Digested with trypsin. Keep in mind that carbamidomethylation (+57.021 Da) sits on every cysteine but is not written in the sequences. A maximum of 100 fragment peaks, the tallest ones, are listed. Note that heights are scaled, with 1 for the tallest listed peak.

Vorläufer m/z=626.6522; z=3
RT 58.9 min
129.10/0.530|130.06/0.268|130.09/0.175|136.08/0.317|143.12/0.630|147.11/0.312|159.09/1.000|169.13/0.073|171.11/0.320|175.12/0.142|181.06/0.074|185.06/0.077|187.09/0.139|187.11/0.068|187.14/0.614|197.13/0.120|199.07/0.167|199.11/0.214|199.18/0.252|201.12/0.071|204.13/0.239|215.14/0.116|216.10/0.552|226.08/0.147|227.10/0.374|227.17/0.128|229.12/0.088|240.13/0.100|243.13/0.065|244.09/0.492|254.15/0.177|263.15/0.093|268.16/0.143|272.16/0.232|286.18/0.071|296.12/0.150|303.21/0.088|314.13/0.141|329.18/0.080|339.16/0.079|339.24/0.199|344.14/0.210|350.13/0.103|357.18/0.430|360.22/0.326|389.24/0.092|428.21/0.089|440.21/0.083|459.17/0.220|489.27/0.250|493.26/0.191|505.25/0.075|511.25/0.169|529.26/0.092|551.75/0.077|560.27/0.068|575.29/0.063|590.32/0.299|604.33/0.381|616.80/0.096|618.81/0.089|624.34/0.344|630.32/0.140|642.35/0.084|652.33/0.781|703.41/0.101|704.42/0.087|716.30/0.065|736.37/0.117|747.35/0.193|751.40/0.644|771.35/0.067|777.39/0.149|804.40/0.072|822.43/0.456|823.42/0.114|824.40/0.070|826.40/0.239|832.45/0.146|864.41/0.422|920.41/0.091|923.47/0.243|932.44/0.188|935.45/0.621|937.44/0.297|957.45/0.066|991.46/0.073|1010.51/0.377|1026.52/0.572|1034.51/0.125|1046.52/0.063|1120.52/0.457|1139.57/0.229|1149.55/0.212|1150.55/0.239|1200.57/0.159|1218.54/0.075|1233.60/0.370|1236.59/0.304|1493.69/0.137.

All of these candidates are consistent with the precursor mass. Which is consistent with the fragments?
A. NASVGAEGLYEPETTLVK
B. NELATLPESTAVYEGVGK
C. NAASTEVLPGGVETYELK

The answer is B. Looking at matched b and y ions, we get 1 for A, 18 for B and 2 for C.

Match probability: 0.99
Peak labels: {"147.11": "y1 +K", "204.13": "y2 +G", "303.21": "y3 +V", "360.22": "y4 +G", "489.27": "y5 +E", "652.33": "y6 +Y", "751.40": "y7 +V", "822.43": "y8 +A", "923.47": "y9 +T", "1010.51": "y10 +S", "1139.57": "y11 +E", "1236.59": "y12 +P", "618.81": "y12^2+", "244.09": "b2 +NE", "357.18": "b3 +L", "428.21": "b4 +A", "529.26": "b5 +T", "642.35": "b6 +L", "129.10": "y1-18", "130.09": "y1-17", "187.11": "y2-17", "286.18": "y3-17", "226.08": "b2-18", "339.16": "b3-18", "511.25": "b5-18", "624.34": "b6-18", "216.10": "a2", "329.18": "a3", "254.15": "internal-TAV-18", "272.16": "internal-TAV", "296.12": "internal-PES-18", "314.13": "internal-PES", "350.13": "internal-YEG", "136.08": "immonium Y"}